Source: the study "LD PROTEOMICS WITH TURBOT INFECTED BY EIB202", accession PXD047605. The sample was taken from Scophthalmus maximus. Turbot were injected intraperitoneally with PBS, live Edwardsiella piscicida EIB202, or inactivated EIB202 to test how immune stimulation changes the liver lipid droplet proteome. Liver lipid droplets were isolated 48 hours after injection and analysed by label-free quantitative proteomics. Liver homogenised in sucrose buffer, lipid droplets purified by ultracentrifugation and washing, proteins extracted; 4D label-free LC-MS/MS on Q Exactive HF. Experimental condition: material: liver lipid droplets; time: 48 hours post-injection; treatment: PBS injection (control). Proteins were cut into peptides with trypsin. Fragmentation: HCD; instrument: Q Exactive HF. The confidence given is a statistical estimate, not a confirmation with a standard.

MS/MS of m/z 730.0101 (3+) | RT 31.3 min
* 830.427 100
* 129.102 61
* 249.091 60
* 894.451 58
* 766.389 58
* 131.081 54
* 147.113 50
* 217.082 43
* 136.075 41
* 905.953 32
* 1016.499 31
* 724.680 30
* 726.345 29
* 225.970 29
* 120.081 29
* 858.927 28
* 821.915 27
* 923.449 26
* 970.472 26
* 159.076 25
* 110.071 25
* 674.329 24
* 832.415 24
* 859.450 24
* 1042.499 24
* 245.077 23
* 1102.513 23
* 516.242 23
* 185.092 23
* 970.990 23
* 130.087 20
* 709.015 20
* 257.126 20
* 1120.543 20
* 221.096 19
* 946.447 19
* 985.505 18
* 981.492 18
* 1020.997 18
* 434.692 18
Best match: M[Oxidation]TEFLVTHGNPDPSEELQK
Certainty: strong
Modified residues: oxidation on M1
Elemental formula: C94H146N24O34S
Monoisotopic mass: 2187.0154 Da
Error: -3.2 ppm
Explained intensity: 43%
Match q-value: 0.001
Order not shown by the fragments: L5-V6, T7-N10, P11-D12, P13-Q18
Matched peaks: 147.113: y1; 830.427: y7; 1042.499: y9; 726.345: y13(2+); 832.415: y15(2+); 905.953: y16(2+); 970.472: y17(2+); 1020.997: y18(2+); 249.091: b2; 129.102: y1-H2O; 130.087: y1-NH3; 185.092: b2-CH4SO; 221.096: a2; 110.071: imm H; 120.081: imm F